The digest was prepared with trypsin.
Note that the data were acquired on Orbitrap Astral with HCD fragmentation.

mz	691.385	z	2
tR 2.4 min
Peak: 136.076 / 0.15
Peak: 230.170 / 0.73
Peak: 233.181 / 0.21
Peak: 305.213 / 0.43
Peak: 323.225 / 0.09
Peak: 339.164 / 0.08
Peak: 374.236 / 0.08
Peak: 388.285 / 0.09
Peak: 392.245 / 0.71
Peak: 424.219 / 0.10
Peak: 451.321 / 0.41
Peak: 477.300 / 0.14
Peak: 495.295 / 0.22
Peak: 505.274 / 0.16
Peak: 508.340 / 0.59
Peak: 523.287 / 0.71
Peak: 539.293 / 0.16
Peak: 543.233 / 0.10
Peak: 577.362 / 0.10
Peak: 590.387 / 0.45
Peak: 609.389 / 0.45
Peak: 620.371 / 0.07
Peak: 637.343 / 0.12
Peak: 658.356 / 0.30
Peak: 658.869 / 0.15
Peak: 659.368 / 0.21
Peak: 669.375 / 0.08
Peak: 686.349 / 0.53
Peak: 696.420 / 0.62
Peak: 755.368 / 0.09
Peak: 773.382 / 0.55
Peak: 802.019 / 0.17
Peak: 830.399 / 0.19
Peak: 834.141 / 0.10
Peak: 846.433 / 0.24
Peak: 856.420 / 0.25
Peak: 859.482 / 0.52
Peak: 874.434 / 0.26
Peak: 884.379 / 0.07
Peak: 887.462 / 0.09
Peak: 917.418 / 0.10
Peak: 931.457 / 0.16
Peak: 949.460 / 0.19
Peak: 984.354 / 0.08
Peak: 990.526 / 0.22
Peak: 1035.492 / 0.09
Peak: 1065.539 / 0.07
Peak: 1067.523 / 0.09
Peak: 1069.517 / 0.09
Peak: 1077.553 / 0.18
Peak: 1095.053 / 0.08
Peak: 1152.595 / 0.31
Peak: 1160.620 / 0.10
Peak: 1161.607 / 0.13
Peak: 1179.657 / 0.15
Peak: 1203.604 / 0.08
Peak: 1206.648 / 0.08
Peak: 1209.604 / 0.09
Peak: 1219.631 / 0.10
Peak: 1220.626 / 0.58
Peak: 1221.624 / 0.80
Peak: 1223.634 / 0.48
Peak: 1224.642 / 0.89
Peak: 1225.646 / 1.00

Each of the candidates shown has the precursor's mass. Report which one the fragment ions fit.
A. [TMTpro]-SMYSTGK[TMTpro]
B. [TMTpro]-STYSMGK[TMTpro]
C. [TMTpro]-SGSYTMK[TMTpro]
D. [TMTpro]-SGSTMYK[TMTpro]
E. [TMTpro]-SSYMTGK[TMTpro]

[TMTpro]-SMYSTGK[TMTpro], option A. Matched b and y ion counts: 12 for A, 6 for B, 4 for C, 5 for D and 8 for E.

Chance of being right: 99%
Peak annotations:
523.287	b2
392.245	b1
696.420	y4
508.340	y2
773.382	b4
686.349	b3
859.482	y5
609.389	y3
305.213	whole tag
451.321	y1
658.356	a3
874.434	b5
856.420	b5-H2O
846.433	a5
990.526	y6
495.295	a2
931.457	b6
505.274	b2-H2O
136.076	Y immonium
755.368	b4-H2O